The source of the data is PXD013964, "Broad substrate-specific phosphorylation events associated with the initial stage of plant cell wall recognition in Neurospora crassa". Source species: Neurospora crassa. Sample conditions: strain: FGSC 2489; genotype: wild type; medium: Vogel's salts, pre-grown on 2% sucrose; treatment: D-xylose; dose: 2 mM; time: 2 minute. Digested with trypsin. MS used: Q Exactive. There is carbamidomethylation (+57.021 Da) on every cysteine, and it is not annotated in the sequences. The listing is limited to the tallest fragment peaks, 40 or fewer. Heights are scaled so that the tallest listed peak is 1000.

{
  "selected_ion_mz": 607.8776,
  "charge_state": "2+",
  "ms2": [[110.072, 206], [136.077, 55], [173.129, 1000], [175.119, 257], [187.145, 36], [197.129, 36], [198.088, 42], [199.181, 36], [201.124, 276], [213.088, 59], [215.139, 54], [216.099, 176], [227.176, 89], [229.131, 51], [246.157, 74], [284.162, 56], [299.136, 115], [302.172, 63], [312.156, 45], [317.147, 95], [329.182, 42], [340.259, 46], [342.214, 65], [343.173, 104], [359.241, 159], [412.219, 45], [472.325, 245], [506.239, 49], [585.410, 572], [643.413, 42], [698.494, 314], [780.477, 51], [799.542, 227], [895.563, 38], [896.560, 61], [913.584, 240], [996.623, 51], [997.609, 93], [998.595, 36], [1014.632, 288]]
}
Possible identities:
  SLTNTILILAR 99%
Chemical formula: C54H99N15O16
Calculated mass: 1213.7394 Da
From protein: Non-anchored cell wall protein 1 (ncw-1, Q1K5A2)
Residues: 27-37
Precursor neutral mass: 1213.741 Da
Annotation:
mz,ion
173.129,a2+
175.119,y1+
187.145,internal LT-CO
197.129,internal LT-H2O
198.088,internal TN-H2O
199.181,internal IL-CO
201.124,b2+
215.139,internal LT
216.099,internal TN
227.176,internal IL
229.131,y2-NH3+
246.157,y2+
284.162,b3-H2O+
299.136,internal TNT-H2O
302.172,b3+
317.147,internal TNT
329.182,internal LTN
340.259,internal ILI
342.214,y3-NH3+
359.241,y3+
472.325,y4+
585.410,y5+
698.494,y6+
799.542,y7+
896.560,y8-NH3+
913.584,y8+
996.623,y9-H2O+
997.609,y9-NH3+
1014.632,y9+